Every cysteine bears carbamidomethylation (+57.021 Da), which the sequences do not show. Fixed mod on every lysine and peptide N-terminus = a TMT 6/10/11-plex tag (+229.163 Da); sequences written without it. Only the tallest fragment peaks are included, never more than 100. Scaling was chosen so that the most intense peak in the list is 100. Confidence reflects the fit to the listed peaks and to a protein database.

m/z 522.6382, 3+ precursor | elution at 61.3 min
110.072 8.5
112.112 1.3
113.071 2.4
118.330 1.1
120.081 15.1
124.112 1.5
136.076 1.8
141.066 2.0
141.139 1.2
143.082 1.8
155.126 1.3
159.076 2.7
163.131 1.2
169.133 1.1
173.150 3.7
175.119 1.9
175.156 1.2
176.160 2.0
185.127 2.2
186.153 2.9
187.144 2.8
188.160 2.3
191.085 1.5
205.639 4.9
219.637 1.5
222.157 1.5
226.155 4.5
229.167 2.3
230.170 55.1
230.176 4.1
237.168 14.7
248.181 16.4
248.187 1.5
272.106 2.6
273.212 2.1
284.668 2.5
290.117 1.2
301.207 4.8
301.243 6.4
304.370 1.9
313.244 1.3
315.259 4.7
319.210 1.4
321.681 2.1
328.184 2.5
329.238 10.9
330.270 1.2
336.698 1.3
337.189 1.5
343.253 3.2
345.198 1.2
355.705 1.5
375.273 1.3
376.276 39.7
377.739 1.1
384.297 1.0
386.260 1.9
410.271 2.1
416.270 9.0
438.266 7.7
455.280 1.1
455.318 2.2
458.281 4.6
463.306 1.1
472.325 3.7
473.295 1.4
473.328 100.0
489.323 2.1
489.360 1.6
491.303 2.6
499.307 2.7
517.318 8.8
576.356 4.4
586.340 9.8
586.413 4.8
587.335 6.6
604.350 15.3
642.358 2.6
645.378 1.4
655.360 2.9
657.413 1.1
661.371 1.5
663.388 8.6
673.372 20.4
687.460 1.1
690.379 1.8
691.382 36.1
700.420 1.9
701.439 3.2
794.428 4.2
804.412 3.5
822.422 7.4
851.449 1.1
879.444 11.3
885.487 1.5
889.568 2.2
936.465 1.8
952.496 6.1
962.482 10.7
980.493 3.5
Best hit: VSTSSMGTLPK
Reliability: secure, 99%
Modified residues: only the fixed ones
Molecular formula: C62[13C]8H122N14[15N]2O21S
Calculated mass: 1564.8900 Da
Precursor mass error: +1.8 ppm
Backbone bonds with an ion: 10 of 10
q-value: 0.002
Protein: Hydroxymethylglutaryl-CoA lyase, mitochondrial (HMGCL, P35914)
Position in protein: 21-31
Specificity: one end was not made by the enzyme
Annotation: 141.066 = int(GT-H2O), 159.076 = int(GT), 230.170 = tag ion, 237.168 = y2^2, 272.106 = int(MGT-H2O), 290.117 = int(MGT), 301.243 = a1, 329.238 = b1, 376.276 = y1, 416.270 = b2, 438.266 = y6^2, 455.318 = y2-H2O, 473.328 = y2, 489.323 = a3, 499.307 = b3-H2O, 517.318 = b3, 576.356 = a4, 586.340 = b4-H2O, 586.413 = y3, 604.350 = b4, 663.388 = a5, 673.372 = b5-H2O, 687.460 = y4, 691.382 = b5, 794.428 = a6, 804.412 = b6-H2O, 822.422 = b6, 851.449 = a7, 879.444 = b7, 952.496 = a8, 962.482 = b8-H2O, 980.493 = b8

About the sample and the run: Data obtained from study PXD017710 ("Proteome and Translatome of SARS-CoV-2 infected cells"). Sample: Homo sapiens. Sample details: run type: fraction series; material: cells; fraction: 6. Enzyme used for proteolysis: trypsin. Mass spectrometer: Q Exactive HF. Fragmentation method: HCD.